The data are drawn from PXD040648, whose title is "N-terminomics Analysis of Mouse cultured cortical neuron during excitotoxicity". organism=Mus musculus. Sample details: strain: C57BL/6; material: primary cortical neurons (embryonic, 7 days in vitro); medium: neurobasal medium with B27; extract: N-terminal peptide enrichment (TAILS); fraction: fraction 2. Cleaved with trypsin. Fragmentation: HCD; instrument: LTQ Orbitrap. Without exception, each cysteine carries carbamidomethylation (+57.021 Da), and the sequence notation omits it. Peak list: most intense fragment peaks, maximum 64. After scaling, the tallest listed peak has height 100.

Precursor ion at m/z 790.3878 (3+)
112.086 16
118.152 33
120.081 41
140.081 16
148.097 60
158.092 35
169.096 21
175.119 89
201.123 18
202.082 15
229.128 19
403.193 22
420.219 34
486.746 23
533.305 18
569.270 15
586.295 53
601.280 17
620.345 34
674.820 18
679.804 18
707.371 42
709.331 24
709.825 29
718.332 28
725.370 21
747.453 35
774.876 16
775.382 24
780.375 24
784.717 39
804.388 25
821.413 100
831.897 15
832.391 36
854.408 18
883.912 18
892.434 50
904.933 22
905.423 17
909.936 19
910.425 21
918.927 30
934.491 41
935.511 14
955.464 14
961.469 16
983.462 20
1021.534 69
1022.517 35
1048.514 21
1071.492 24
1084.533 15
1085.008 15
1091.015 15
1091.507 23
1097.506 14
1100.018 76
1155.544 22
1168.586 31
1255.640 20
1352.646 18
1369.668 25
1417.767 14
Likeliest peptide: R(me)GVSGDREENSFSLNSSISSAR
Conf.: 0.65
Lower-ranked matches: RGVSGD(me)REENSFSLNSSISSAR 0.20
Species: Mus musculus; Observed mass: 2368.142 Da
Marked peaks (first sequence): 112.086 (imm(R-NH3)); 120.081 (imm(F)); 158.092 (y1-NH3); 175.119 (y1); 201.123 (internal SL); 202.082 (internal NS); 229.128 (y2-NH3); 403.193 (y4-NH3); 420.219 (y4); 533.305 (y5); 569.270 (b6-NH3); 586.295 (b6); 601.280 (b11(2+)); 620.345 (y6); 674.820 (b12(2+)); 707.371 (y7); 709.331 (b13-H2O(2+)); 709.825 (b13-NH3(2+)); 718.332 (b13(2+)); 725.370 (b7-NH3); 774.876 (b14(2+)); 775.382 (b14(2+) isotope); 784.717 (precursor-NH3(3+)); 804.388 (y8-NH3); 821.413 (y8); 831.897 (b15(2+)); 854.408 (b8-NH3); 883.912 (y16-NH3(2+)); 892.434 (y16(2+)); 909.936 (b17-H2O(2+)); 910.425 (b17-NH3(2+)); 918.927 (b17(2+)); 934.491 (y9); 983.462 (b9-NH3); 1021.534 (y10); 1071.492 (y20(2+)); 1091.015 (y21-H2O(2+)); 1091.507 (y21-NH3(2+)); 1097.506 (b10-NH3); 1100.018 (y21(2+)); 1168.586 (y11); 1255.640 (y12); 1352.646 (y13-NH3); 1369.668 (y13)